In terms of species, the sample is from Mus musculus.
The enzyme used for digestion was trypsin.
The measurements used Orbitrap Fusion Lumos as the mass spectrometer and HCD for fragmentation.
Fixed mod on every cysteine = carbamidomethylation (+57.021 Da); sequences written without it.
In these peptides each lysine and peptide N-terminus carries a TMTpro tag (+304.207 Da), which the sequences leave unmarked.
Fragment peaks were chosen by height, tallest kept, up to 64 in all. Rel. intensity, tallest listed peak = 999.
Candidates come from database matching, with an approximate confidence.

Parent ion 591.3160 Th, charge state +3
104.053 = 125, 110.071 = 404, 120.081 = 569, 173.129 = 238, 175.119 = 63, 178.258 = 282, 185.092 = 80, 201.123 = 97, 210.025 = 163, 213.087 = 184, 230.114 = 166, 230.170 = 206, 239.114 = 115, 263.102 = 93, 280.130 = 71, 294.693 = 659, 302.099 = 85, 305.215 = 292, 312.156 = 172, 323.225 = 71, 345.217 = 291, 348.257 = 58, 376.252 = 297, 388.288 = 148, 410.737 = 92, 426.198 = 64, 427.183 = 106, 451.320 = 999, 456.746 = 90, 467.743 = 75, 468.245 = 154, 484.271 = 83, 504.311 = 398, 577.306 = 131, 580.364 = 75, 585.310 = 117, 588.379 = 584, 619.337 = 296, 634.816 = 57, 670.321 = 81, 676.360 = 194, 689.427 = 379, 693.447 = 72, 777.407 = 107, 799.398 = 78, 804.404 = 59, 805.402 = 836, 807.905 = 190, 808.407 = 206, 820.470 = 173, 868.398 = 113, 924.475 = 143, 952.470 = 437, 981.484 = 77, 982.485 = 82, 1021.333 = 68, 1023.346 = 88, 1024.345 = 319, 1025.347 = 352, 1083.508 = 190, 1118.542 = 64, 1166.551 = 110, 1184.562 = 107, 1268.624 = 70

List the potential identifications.
AQN[+0.9840]GEFMTHK (0.99)

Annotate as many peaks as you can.
104.053 is Imm-M; 110.071 is Imm-H; 120.081 is Imm-F; 239.114 is int(TH); 294.693 is y2 2+; 302.099 is int(N[+0.9840]GE); 305.215 is intact tag; 345.217 is y3 2+; 348.257 is a1; 376.252 is b1; 410.737 is y4 2+; 451.320 is y1; 484.271 is y5 2+; 504.311 is b2; 577.306 is y7 2+; 585.310 is prec-H2O 3+; 588.379 is y2; 619.337 is b3; 634.816 is y8 2+; 676.360 is b4; 689.427 is y3; 777.407 is a5; 805.402 is b5; 820.470 is y4; 924.475 is a6; 952.470 is b6; 1083.508 is b7; 1166.551 is b8-H2O; 1184.562 is b8; 1268.624 is y8